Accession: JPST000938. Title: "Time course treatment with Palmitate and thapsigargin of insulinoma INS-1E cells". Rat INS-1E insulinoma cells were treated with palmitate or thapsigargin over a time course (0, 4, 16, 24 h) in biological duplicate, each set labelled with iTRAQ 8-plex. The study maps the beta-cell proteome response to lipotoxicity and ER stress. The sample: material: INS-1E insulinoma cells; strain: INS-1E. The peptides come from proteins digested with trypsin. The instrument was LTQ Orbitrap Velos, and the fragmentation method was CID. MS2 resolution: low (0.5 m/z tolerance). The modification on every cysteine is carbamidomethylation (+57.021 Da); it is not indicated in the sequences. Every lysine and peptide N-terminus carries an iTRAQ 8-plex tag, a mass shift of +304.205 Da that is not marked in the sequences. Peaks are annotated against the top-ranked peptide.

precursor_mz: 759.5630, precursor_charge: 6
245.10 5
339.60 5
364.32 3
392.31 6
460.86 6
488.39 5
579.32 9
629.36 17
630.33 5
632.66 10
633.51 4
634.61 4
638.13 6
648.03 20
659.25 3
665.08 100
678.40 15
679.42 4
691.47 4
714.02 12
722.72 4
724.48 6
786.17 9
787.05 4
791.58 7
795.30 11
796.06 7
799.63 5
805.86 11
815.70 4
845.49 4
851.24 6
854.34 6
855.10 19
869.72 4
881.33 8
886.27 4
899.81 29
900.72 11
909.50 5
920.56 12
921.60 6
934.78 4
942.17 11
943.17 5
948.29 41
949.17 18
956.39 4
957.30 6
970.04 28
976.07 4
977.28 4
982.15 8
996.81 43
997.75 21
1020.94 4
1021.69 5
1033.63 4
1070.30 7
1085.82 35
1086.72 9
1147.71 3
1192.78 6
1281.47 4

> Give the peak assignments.
665.08 y17(3+)
996.81 y17(2+)
948.29 y16(2+)
1085.82 b13(2+)
899.81 y15(2+)
648.03 b8(2+)
629.36 y5
678.40 b3
714.02 y18(3+)
920.56 b5
795.30 y20(3+)
632.66 y16(3+)
579.32 b2
881.33 y22(3+)
791.58 b4
1070.30 y18(2+)
921.60 b5 M+1
799.63 y7
630.33 y5 M+1
679.42 b3 M+1
1033.63 b6
1281.47 b16(2+)
1147.71 b7

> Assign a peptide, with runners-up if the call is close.
NCVIELNFGQKEEPFFPPPEEFVFIHAVPVEER, almost certain